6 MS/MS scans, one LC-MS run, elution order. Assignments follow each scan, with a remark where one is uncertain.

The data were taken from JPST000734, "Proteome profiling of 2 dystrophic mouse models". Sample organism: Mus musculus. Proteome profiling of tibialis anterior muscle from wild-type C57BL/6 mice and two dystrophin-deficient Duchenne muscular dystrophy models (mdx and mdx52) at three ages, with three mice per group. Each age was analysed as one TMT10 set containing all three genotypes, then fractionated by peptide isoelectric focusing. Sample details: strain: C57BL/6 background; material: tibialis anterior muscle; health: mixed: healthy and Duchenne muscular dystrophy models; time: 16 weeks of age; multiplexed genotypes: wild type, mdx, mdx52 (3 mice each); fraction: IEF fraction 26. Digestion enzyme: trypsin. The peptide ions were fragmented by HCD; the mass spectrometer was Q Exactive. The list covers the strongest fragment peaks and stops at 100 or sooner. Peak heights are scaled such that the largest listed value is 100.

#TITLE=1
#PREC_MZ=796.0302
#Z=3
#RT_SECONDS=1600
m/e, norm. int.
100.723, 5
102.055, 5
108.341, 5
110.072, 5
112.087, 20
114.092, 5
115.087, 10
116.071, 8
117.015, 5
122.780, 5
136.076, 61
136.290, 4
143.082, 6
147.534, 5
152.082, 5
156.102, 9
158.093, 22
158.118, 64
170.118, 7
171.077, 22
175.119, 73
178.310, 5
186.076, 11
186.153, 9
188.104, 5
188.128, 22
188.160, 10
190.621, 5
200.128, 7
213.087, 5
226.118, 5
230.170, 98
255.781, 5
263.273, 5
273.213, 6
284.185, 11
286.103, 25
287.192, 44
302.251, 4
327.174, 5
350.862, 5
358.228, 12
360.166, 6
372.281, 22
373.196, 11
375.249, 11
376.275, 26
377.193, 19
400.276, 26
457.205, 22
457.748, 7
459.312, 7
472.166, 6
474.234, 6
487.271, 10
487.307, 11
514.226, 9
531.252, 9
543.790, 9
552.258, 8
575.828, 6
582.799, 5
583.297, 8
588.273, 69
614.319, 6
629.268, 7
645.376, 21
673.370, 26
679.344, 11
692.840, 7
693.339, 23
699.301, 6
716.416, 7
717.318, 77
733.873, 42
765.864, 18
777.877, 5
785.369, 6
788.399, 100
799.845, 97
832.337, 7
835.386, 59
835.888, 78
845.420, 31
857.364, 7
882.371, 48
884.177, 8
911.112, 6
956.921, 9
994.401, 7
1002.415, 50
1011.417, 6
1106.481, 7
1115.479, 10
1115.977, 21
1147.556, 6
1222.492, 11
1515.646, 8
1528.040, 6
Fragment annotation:
- 175.119: y1 +R
- 474.234: y4 +P(ox)GE
- 531.252: y5 +G
- 588.273: y6 +G
- 717.318: y7 +E
- 832.337: y8 +D
- 1002.415: y10 +P(ox)G
- 1222.492: y12 +GY
- 799.845: y15(2+) +GYR
- 857.364: y16(2+) +D
- 287.192: b1 +(tmt)-G
- 400.276: b2 +I
- 487.307: b3 +S
- 673.370: b5 +GE
- 788.399: b6 +D
- 845.420: b7 +G
- 582.799: b9(2+) +YR
- 692.840: b11(2+) +GY
- 777.877: b13(2+) +P(ox)G
- 835.386: b14(2+) +D
- 956.921: b17(2+) +EGG
- 1106.481: b20(2+) +P(ox)GE
- 158.093: y1-NH3
- 457.205: y4-NH3
- 514.226: y5-NH3
- 699.301: y7-H2O
- 1147.556: b9-NH3
- 372.281: a2
- 459.312: a3
- 645.376: a5
- 143.082: internal-P(ox)G-CO
- 171.077: internal-P(ox)G
- 286.103: internal-P(ox)GD
- 377.193: internal-GYR
- 472.166: internal-P(ox)GDEG
- 102.055: immonium E
- 112.087: immonium R-NH3
- 136.076: immonium Y
- 230.170: intact tag
- 835.888: b14(2+) iso1
Putative IDs:
1. (tmt)-GISGEDGYRGYP(ox)GDEGGP(ox)GER	fair

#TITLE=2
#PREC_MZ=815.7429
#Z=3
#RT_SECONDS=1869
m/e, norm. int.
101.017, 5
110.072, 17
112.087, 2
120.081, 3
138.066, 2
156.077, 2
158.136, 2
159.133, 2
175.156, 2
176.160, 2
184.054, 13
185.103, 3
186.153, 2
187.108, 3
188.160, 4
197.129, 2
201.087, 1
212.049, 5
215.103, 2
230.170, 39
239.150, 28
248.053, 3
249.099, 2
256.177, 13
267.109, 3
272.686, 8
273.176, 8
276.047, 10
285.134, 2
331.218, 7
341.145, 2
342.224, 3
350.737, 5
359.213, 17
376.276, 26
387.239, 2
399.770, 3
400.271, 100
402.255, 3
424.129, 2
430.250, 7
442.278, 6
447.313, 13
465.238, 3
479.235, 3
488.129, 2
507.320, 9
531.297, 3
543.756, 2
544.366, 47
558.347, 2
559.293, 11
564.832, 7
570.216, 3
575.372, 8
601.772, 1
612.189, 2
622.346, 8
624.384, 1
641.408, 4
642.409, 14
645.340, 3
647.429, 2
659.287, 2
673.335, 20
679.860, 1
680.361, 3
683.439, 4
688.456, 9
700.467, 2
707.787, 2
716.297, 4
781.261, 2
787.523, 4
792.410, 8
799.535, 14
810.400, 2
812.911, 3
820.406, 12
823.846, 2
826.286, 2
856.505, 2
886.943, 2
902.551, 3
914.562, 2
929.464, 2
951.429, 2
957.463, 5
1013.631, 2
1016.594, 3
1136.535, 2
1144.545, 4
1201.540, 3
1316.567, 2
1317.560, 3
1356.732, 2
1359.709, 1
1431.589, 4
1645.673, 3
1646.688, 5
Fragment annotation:
- 376.276: y1 +K(tmt)
- 447.313: y2 +A
- 544.366: y3 +P
- 272.686: y3(2+)
- 700.467: y4 +R
- 350.737: y4(2+)
- 799.535: y5 +V
- 400.271: y5(2+)
- 914.562: y6 +D
- 1013.631: y7 +V
- 507.320: y7(2+)
- 564.832: y8(2+) +D
- 622.346: y9(2+) +D
- 679.860: y10(2+) +D
- 812.911: y12(2+) +HE
- 359.213: b1 +(tmt)-E
- 430.250: b2 +A
- 559.293: b3 +E
- 673.335: b4 +N
- 820.406: b5 +F
- 957.463: b6 +H
- 479.235: b6(2+)
- 543.756: b7(2+) +E
- 1201.540: b8 +D
- 1316.567: b9 +D
- 1431.589: b10 +D
- 716.297: b10(2+)
- 1645.673: b12 +VD
- 683.439: y4-NH3
- 342.224: y4-NH3(2+)
- 707.787: b10-NH3(2+)
- 331.218: a1
- 402.255: a2
- 531.297: a3
- 645.340: a4
- 792.410: a5
- 929.464: a6
- 187.108: internal-DV-CO
- 201.087: internal-AE
- 215.103: internal-DV
- 249.099: internal-HE-H2O
- 256.177: internal-VR
- 267.109: internal-HE
- 285.134: internal-FH
- 110.072: immonium H
- 112.087: immonium R-NH3
- 120.081: immonium F
- 230.170: intact tag
- 680.361: y10(2+) iso1
- 1317.560: b9 iso1
- 1646.688: b12 iso1
Putative IDs:
1. (tmt)-EAENFHEDDDVDVRPAK(tmt) at M+1	firm

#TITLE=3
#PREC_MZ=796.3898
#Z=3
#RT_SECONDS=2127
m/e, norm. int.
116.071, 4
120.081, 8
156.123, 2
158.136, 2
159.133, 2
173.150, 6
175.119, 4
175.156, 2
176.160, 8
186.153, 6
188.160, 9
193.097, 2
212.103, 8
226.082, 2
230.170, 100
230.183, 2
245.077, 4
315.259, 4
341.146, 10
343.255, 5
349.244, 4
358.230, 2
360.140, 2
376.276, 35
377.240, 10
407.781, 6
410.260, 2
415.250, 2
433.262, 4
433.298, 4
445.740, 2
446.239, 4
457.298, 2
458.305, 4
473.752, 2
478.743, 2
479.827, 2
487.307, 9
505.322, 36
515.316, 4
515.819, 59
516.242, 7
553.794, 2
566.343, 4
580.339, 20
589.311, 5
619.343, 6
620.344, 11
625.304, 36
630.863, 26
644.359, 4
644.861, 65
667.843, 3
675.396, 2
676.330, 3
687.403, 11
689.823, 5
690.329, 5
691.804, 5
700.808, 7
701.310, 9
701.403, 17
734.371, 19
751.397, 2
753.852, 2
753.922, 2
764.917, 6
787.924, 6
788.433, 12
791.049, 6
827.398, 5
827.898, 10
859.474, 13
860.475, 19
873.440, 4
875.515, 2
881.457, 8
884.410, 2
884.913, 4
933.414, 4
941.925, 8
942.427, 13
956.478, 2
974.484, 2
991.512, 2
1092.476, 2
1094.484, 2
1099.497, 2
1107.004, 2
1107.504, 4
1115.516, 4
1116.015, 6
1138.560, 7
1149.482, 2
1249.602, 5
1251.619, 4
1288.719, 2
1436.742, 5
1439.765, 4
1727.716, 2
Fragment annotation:
- 376.276: y1 +K(tmt)
- 505.322: y2 +E
- 620.344: y3 +D
- 881.457: y5 +FN
- 1138.560: y7 +EQ
- 884.913: y12(2+)
- 377.240: b1 +(tmt)-F
- 619.343: b3 +QN
- 734.371: b4 +D
- 445.740: b5(2+) +R
- 991.512: b6 +T
- 1249.602: b8 +E(me)D
- 625.304: b8(2+)
- 689.823: b9(2+) +E
- 753.852: b10(2+) +Q
- 827.398: b11(2+) +F
- 884.410: b12(2+) +N
- 941.925: b13(2+) +D
- 487.307: y2-H2O
- 873.440: b5-NH3
- 974.484: b6-NH3
- 933.414: b13-NH3(2+)
- 349.244: a1
- 360.140: internal-TE(me)D
- 516.242: internal-DRTE(me)
- 120.081: immonium F
- 230.170: intact tag
- 690.329: b9(2+) iso1
- 827.898: b11(2+) iso1
- 942.427: b13(2+) iso1
Putative IDs:
1. (tmt)-FQNDRTE(me)DEQFNDEK(tmt)	fair
2. (tmt)-FQNDRTED(me)EQFNDEK(tmt)	speculative
Too few site-determining ions to place the modification firmly.

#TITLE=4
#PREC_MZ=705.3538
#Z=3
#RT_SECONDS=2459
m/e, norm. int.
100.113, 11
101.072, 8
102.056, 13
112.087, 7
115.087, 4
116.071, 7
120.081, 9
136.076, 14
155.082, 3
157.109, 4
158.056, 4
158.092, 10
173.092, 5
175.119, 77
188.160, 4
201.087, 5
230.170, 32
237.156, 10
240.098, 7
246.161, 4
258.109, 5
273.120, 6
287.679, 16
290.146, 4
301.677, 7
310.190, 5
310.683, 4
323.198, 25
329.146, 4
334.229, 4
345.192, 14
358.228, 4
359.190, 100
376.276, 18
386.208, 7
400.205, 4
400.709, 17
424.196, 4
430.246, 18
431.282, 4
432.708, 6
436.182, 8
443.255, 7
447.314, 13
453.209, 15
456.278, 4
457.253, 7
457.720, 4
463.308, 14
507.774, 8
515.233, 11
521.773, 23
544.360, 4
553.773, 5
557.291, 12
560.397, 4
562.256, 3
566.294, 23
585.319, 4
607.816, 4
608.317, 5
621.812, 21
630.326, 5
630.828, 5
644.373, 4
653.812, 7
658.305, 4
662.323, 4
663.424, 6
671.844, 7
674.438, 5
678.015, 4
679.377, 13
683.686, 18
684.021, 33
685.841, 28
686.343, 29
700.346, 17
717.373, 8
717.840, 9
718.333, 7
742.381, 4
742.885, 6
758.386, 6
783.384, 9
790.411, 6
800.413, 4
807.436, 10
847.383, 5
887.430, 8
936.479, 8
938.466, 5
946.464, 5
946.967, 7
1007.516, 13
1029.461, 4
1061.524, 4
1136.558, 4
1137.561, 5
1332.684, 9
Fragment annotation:
- 175.119: y1 +R
- 290.146: y2 +D
- 453.209: y3 +Y
- 566.294: y4 +I
- 679.377: y5 +I
- 807.436: y6 +Q
- 936.479: y7 +E
- 1007.516: y8 +A
- 1136.558: y9 +E
- 237.156: b2(2+) +(tmt)-SR
- 301.677: b3(2+) +E
- 717.373: b4 +D
- 359.190: b4(2+)
- 432.708: b5(2+) +M(ox)
- 553.773: b7(2+) +IE
- 653.812: b9(2+) +AE
- 717.840: b10(2+) +Q
- 157.109: y1-H2O
- 158.092: y1-NH3
- 273.120: y2-NH3
- 436.182: y3-NH3
- 790.411: y6-NH3
- 1332.684: y11-CH4SO
- 456.278: b2-NH3
- 585.319: b3-NH3
- 700.346: b4-NH3
- 800.413: b5-CH4SO
- 847.383: b5-NH3
- 424.196: b5-NH3(2+)
- 683.686: p-CH4SO(3+)
- 329.146: internal-AEQ
- 101.072: immonium Q
- 102.056: immonium E
- 112.087: immonium R-NH3
- 136.076: immonium Y
- 230.170: intact tag
- 684.021: p-CH4SO(3+) iso1
- 1137.561: y9 iso1
Putative IDs:
1. (tmt)-SREDM(ox)IEAEQIIYDR at M+1	firm

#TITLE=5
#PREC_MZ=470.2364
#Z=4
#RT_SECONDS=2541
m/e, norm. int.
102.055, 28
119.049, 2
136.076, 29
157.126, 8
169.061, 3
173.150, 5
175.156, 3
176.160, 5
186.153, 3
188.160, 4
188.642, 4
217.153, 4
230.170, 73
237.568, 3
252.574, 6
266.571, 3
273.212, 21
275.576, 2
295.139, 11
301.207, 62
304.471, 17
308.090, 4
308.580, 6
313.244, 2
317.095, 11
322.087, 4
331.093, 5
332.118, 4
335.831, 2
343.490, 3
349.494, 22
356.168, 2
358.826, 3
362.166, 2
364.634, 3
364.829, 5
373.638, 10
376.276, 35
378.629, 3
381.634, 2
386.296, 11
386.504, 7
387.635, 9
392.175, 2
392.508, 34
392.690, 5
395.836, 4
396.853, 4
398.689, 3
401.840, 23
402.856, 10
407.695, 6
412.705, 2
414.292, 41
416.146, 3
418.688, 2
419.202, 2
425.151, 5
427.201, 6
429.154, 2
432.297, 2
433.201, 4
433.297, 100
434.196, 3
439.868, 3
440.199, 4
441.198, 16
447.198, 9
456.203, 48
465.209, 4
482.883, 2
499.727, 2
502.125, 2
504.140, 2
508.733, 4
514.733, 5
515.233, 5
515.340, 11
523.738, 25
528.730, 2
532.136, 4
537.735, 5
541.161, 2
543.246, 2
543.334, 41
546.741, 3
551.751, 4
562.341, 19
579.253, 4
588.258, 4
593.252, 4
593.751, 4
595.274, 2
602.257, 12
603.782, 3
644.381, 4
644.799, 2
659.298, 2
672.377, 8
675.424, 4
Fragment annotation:
- 376.276: y1 +K(tmt)
- 188.642: y1(2+)
- 433.297: y2 +G
- 217.153: y2(2+)
- 562.341: y3 +E
- 675.424: y4 +L
- 603.782: y8(2+)
- 301.207: b1 +(tmt)-A
- 414.292: b2 +L
- 543.334: b3 +E
- 672.377: b4 +E
- 412.705: y5-H2O(2+)
- 551.751: y7-NH3(2+)
- 659.298: y9-H2O(2+)
- 273.212: a1
- 386.296: a2
- 515.340: a3
- 644.381: a4
- 532.136: internal-SNYE(ca)
- 102.055: immonium E
- 136.076: immonium Y
- 230.170: intact tag
Putative IDs:
1. (tmt)-ALEESNYELEGK(tmt) with a calcium ion in place of two protons (+37.947 Da); the site is not settled	good

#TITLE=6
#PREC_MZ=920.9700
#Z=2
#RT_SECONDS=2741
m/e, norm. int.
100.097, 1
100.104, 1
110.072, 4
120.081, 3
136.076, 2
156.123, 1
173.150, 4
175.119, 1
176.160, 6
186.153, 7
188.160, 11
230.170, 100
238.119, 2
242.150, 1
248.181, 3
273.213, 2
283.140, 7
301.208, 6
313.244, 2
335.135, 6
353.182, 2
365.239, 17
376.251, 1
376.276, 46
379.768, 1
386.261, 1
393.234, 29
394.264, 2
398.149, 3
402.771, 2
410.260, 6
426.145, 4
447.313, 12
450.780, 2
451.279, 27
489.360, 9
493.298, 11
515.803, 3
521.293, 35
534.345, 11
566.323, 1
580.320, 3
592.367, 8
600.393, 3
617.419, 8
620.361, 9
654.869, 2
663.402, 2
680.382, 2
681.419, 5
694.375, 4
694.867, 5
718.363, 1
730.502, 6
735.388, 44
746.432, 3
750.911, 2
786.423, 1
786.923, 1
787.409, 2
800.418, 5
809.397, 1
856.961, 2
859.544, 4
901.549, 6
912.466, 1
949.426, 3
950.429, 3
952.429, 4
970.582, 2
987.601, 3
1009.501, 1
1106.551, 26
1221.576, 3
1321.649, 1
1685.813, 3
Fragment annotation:
- 376.276: y1 +K(tmt)
- 447.313: y2 +A
- 534.345: y3 +S
- 681.419: y4 +F
- 1009.501: y7 +D(-h2o)AC(cam)
- 1106.551: y8 +P
- 1221.576: y9 +D
- 393.234: b1 +(tmt)-Y
- 521.293: b2 +Q
- 620.361: b3 +V
- 735.388: b4 +D
- 663.402: y4-H2O
- 718.363: b4-NH3
- 365.239: a1
- 493.298: a2
- 592.367: a3
- 426.145: internal-PD(-h2o)AC(cam)
- 120.081: immonium F
- 136.076: immonium Y
- 230.170: intact tag
Putative IDs:
1. (tmt)-YQVDPD(-h2o)AC(cam)FSAK(tmt)	good